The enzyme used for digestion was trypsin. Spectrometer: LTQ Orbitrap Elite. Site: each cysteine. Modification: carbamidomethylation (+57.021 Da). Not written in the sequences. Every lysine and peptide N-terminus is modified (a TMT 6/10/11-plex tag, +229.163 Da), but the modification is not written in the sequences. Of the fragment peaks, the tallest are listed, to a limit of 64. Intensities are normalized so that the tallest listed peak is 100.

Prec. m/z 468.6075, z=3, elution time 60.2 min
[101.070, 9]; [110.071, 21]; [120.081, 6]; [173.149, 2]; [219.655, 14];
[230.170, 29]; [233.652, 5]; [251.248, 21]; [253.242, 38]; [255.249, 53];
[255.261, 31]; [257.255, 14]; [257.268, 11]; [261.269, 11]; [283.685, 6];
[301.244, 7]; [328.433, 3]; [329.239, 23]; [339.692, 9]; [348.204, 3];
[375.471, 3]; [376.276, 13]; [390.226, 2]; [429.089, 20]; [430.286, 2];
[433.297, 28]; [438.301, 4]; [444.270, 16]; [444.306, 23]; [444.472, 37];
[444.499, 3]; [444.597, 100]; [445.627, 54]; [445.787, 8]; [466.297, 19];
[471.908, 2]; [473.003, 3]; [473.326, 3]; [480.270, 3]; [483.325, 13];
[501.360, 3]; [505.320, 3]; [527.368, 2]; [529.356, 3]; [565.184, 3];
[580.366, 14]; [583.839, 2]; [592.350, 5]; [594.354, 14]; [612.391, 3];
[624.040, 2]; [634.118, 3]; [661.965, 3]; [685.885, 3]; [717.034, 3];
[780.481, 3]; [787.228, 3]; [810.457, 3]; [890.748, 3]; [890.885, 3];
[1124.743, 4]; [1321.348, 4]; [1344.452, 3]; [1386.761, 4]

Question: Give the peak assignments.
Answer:
y1 +K: 376.276
y2 +G: 433.297
y3 +F: 580.366
y5 +ET: 810.457
b1 +V: 329.239
b2 +H: 466.297
b2++: 233.652
b3 +Q: 594.354
a1: 301.244
a2: 438.301
imm Q: 101.070
imm H: 110.071
imm F: 120.081
cleaved tag: 230.170

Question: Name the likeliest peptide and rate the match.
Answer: VHQETFGK
How sure: firm

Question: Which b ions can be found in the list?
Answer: b1, b2 and b3.

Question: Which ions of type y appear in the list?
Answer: y1, y2, y3 and y5.